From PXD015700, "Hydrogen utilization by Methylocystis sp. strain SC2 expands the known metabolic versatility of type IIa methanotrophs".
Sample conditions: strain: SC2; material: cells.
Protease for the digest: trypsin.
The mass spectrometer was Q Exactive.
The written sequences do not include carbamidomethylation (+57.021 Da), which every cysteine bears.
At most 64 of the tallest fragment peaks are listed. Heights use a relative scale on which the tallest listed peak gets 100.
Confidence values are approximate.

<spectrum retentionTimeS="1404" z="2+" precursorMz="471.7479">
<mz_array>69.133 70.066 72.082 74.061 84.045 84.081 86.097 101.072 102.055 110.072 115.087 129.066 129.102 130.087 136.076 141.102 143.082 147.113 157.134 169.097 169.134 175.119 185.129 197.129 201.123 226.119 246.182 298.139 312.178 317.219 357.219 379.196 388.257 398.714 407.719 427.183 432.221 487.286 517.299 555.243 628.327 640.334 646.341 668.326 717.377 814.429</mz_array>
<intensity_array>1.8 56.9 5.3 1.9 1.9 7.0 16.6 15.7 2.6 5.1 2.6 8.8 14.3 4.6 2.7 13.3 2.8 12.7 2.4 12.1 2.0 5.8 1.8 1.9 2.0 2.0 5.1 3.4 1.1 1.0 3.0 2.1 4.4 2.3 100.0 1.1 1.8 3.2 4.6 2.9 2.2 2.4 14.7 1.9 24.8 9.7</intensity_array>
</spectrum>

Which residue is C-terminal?
K (lysine).

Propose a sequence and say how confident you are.
GAPAEEAGLK 0.99

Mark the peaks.
407.719 y8^2+ | 70.066 imm. P | 717.377 y7 | 86.097 imm. L/I | 101.072 a2 | 646.341 y6 | 129.102 y1-H2O | 141.102 int(AP-CO) | 147.113 y1 | 169.097 int(AP) | 814.429 y8 | 129.066 b2 | 84.081 imm. K-NH3 | 130.087 y1-NH3 | 517.299 y5 | 388.257 y4 | 298.139 int(PAE) | 555.243 b6 | 102.055 imm. E | 398.714 y8-H2O^2+ | 628.327 y6-H2O | 226.119 b3 | 84.045 imm. E-H2O | 427.183 int(PAEE) | 317.219 y3

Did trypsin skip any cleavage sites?
None were missed.

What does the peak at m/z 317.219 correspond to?
You are looking at y3 at m/z 317.219, which corresponds to the last 3 residues (GLK), charge 1+.

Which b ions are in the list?
b2, b3 and b6.

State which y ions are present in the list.
y1, y3, y4, y5, y6, y7 and y8.